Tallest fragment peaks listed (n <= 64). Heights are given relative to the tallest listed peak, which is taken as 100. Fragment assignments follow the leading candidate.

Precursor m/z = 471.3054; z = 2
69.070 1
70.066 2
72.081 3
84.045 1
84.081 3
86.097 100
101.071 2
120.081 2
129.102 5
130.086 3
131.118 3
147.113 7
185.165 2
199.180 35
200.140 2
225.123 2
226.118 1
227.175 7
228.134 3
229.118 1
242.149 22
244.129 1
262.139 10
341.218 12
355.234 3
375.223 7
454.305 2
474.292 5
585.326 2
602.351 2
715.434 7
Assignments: 147.113 [y1 +K] | 262.139 [y2 +D] | 375.223 [y3 +I] | 474.292 [y4 +V] | 602.351 [y5 +Q] | 715.434 [y6 +L] | 227.175 [b2 +LI] | 129.102 [y1-H2O] | 130.086 [y1-NH3] | 244.129 [y2-H2O] | 585.326 [y5-NH3] | 199.180 [a2] | 200.140 [int. QV-CO] | 228.134 [int. QV] | 229.118 [int. ID] | 242.149 [int. LQ] | 341.218 [int. LQV] | 355.234 [int. ILQ] | 454.305 [int. ILQV] | 72.081 [immonium V] | 84.045 [immonium Q-NH3] | 84.081 [immonium K-NH3] | 86.097 [immonium L/I] | 101.071 [immonium Q]
Putative peptide: LILQVIDK [99%]
PTMs: none
Theoretical neutral mass: 940.5957 Da
Matched intensity: 95%
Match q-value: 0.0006
Measured neutral mass: 940.596 Da

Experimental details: The proteins underwent trypsin digestion. Peptide fragmentation: HCD.